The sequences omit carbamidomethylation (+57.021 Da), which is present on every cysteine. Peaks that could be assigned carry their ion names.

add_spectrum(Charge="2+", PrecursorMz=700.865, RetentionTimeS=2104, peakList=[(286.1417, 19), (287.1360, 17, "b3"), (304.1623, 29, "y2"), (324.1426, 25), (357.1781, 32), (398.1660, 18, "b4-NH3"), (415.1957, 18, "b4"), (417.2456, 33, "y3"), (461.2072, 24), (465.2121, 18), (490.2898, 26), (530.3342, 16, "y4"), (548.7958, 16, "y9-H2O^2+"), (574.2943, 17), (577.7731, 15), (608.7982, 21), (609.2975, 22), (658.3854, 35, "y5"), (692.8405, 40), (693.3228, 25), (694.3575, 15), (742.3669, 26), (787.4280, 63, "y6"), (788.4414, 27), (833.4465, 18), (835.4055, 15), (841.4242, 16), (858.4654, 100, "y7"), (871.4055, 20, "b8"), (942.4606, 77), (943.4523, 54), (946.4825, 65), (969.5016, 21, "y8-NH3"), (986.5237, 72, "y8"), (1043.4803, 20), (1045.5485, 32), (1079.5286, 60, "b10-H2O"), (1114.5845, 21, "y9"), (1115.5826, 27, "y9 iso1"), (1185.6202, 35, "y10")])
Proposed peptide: TNAQQAEQLIER, 0.99
Mods: none; Chemical formula: C57H97N19O22; Monoisotopic mass: 1399.7056 Da; Backbone bonds with an ion: 9 of 11; Source protein: VWFA domain-containing protein (XAT740_LOCUS61640, A0A816HC14); Residues: 37-48; Precursor neutral mass: 1399.715 Da; Order not fixed by the main ion series: T1-N2, E11-R12

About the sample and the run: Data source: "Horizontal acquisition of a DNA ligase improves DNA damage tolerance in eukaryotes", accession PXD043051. Derived from Adineta vaga. Recorded for this sample: material: whole animal soluble protein extract. The sample was digested using trypsin. Acquisition was done on timsTOF Pro.